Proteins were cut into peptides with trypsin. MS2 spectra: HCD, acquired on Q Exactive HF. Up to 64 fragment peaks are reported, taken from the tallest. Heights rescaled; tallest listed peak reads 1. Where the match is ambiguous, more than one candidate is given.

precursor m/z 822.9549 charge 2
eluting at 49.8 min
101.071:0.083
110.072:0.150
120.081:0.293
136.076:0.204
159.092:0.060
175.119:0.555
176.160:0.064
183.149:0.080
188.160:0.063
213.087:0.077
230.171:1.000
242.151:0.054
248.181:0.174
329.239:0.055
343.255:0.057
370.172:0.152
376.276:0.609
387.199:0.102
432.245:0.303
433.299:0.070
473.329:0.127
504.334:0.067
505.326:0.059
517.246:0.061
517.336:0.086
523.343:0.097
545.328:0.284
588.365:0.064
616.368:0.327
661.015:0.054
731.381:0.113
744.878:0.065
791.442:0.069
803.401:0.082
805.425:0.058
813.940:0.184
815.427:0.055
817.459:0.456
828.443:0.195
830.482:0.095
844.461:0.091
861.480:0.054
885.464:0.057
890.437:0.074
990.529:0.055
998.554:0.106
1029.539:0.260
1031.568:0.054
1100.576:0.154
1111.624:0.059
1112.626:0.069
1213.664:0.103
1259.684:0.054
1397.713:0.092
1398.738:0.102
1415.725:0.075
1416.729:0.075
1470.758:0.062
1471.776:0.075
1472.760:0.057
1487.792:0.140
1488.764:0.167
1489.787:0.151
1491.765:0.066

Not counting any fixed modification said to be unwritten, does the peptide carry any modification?
Yes (a TMT 6/10/11-plex tag on the N-terminus and oxidation on W1).

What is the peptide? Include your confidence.
[TMT6plex]-W[Oxidation]LAPDGLIFPDR
Assignment confidence: 90%

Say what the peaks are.
Imm-F 120.08, Imm-W 159.09, y1+ 175.12, int PD 213.09, whole tag 230.17, y3-NH3+ 370.17, y3+ 387.20, b1+ 432.25, y4-NH3+ 517.25, a2+ 517.34, b2+ 545.33, a3+ 588.37, b3+ 616.37, p-H2O++ 813.94, y7+ 817.46, b5+ 828.44, b6+ 885.46, b7+ 998.55, y9+ 1029.54, y10+ 1100.58, y11+ 1213.66

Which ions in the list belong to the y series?
y1, y3, y7, y9, y10 and y11.